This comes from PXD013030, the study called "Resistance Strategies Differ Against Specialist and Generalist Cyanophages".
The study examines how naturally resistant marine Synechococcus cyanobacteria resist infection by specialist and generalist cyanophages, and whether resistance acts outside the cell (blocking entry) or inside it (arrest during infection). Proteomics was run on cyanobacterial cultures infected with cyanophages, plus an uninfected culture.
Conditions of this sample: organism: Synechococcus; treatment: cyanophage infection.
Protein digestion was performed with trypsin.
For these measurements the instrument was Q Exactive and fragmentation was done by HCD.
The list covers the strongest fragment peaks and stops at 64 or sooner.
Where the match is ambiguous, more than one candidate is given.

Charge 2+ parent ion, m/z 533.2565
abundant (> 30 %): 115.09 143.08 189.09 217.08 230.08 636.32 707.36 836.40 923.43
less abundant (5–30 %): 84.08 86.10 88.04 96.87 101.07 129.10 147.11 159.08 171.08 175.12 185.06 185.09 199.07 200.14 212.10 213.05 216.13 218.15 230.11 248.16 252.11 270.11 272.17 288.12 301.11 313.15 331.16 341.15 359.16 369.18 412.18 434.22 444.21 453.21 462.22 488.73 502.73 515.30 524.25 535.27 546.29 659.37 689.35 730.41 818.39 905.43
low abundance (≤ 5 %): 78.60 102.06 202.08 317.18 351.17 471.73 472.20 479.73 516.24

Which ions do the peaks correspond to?
y7	707.36
b2	143.08
a2	115.09
y9	923.43
y6	636.32
internal-SE	217.08
internal-TS	189.09
y8	836.40
y9-H2O(2+)	453.21
b3	230.11
y5	535.27
y1-H2O	129.10
y2	218.15
p-H2O(2+)	524.25
internal-ASE	288.12
y1	147.11
y4	434.22
b4-H2O	341.15
b3-H2O	212.10
internal-ASE-H2O	270.11
internal-SE-H2O	199.07
a4	331.16
y10-H2O(2+)	488.73
b4	359.16
imm K-NH3	84.08
y2-H2O	200.14
y7-H2O	689.35
internal-TS-H2O	171.08
internal-AS	159.08
y8-H2O	818.39
b5-H2O	412.18
y9(2+)	462.22
imm E	102.06

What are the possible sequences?
AASEATTSEAK - 99%

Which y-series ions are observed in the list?
y1, y2, y4, y5, y6, y7, y8 and y9.

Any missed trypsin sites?
Zero missed sites.

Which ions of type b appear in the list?
b2, b3 and b4.